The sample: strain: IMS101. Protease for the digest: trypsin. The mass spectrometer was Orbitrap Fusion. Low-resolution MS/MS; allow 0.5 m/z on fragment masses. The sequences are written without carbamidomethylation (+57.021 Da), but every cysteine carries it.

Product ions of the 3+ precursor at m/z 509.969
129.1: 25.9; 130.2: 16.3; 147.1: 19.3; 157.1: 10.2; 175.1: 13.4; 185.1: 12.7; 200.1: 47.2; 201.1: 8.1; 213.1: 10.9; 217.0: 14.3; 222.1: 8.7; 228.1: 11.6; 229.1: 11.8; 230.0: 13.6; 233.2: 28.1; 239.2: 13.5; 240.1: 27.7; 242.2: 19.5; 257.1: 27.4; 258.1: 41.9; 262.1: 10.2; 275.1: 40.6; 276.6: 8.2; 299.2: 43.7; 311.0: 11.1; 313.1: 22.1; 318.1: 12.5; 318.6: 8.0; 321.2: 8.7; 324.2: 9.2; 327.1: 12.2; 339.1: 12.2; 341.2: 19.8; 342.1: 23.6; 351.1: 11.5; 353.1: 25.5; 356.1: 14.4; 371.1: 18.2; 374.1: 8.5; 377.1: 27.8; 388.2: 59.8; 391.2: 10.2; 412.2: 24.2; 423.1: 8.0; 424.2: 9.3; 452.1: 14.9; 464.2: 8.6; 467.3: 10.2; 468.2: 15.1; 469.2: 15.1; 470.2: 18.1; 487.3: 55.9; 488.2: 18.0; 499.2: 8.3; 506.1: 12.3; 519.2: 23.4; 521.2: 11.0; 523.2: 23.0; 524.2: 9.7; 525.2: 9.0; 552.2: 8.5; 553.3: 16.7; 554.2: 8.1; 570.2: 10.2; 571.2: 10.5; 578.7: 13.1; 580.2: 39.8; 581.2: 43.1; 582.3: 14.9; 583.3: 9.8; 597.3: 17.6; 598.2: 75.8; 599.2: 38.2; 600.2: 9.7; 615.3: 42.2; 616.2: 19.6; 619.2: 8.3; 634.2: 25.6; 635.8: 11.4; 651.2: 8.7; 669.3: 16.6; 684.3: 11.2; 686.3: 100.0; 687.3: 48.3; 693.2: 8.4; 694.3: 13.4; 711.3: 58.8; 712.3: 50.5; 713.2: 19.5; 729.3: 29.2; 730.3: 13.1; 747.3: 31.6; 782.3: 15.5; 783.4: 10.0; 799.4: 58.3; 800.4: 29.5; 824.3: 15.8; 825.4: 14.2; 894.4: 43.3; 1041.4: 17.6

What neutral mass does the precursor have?
1526.885 Da. Working: subtract the proton mass 1.00728 from the m/z, then multiply by 3.

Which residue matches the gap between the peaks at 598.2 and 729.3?
With a residue mass of 131.0, methionine (M) matches the gap of 131.1.

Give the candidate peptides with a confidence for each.
QKVELMLAQVLQK
Est. probability: 99%

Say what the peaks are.
686.3 y6, 598.2 b5, 388.2 y3, 711.3 b6-H2O, 799.4 y7, 487.3 y4, 687.3 y6+i, 581.2 b5-NH3, 615.3 y5, 275.1 y2, 580.2 b5-H2O, 599.2 b5+i, 800.4 y7+i, 729.3 b6, 240.1 b2-NH3, 257.1 b2, 129.1 y1-H2O or b2²⁺, 616.2 y5+i, 147.1 y1, 371.1 y3-NH3, 470.2 y4-NH3, 488.2 y4+i, 597.3 y5-H2O, 468.2 b4-NH3, 582.3 b5-NH3+i, 356.1 b3, 730.3 b6+i, 339.1 b3-NH3, 229.1 a2, 521.2 b9²⁺

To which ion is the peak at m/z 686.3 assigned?
The signal at m/z 686.3 is annotated y6: the last 6 residues (AQVLQK), charge 1+.

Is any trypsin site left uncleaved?
1 (after K2).

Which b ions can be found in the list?
b2, b3, b5, b6 and b9.